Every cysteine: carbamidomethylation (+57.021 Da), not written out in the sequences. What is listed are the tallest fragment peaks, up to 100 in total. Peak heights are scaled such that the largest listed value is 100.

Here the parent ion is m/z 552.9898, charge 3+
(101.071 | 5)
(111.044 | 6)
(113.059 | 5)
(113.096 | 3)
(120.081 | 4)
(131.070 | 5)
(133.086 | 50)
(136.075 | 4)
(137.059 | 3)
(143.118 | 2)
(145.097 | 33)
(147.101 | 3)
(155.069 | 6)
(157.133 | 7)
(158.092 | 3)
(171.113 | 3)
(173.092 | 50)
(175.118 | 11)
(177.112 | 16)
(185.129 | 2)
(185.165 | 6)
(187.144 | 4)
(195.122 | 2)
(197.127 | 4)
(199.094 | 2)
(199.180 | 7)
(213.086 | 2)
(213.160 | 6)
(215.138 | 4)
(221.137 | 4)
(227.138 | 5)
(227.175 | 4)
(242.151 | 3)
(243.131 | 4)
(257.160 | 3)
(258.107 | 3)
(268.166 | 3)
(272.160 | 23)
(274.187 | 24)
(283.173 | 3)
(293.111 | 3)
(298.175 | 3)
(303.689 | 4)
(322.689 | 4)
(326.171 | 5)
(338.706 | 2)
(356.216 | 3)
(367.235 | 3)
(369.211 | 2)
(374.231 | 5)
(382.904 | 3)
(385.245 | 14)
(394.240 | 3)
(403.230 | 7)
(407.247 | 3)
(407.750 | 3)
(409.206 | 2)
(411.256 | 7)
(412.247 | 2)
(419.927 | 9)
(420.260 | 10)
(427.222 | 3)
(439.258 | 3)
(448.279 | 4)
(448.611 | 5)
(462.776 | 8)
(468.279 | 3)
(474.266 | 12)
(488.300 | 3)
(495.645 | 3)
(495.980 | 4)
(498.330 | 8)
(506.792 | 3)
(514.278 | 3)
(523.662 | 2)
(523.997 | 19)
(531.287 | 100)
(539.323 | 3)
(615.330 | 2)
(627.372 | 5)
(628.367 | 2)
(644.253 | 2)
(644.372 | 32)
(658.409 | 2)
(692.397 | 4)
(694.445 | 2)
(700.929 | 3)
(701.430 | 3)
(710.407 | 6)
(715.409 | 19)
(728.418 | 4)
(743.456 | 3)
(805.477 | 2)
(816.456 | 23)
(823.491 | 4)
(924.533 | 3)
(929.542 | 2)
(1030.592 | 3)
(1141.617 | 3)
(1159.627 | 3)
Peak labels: 175.118 -> y1, 274.187 -> y2, 403.230 -> y3, 474.266 -> y4, 531.287 -> y5, 644.372 -> y6, 322.689 -> y6^2, 715.409 -> y7, 816.456 -> y8, 929.542 -> y9, 1030.592 -> y10, 1159.627 -> y11, 173.092 -> b2, 272.160 -> b3, 385.245 -> b4, 498.330 -> b5, 627.372 -> b6, 728.418 -> b7, 158.092 -> y1-NH3, 257.160 -> y2-NH3, 506.792 -> y10-H2O^2, 1141.617 -> y11-H2O, 367.235 -> b4-H2O, 710.407 -> b7-H2O, 823.491 -> b8-H2O, 924.533 -> b9-H2O, 145.097 -> a2, 143.118 -> internal AV-CO, 157.133 -> internal AL-CO, 171.113 -> internal AV, 185.129 -> internal AL, 185.165 -> internal VL-CO, 187.144 -> internal TL-CO, 197.127 -> internal TL-H2O, 199.180 -> internal LI-CO, 213.160 -> internal VL, 215.138 -> internal TL, 227.175 -> internal LI, 242.151 -> internal ALG, 258.107 -> internal GAE, 356.216 -> internal LIE
Proposed peptide: TAVLIETLTALGAEVR [0.99]
Modifications: none | Calculated monoisotopic mass: 1655.9458 Da | Precursor error: +1.1 ppm | Explained intensity: 61% | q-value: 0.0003 | Residues the ladder does not order: T1-A2

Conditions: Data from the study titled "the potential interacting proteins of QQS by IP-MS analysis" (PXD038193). The biological source of the sample is Arabidopsis thaliana. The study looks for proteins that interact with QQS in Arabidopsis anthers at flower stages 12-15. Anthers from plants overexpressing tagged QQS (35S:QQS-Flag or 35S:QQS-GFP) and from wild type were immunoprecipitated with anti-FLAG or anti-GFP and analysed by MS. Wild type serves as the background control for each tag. Recorded for this sample: material: anthers; time: flower stage 12-15; genotype: wild type; extract: anti-FLAG immunoprecipitation. The proteins underwent trypsin digestion. Measured on LTQ (HCD).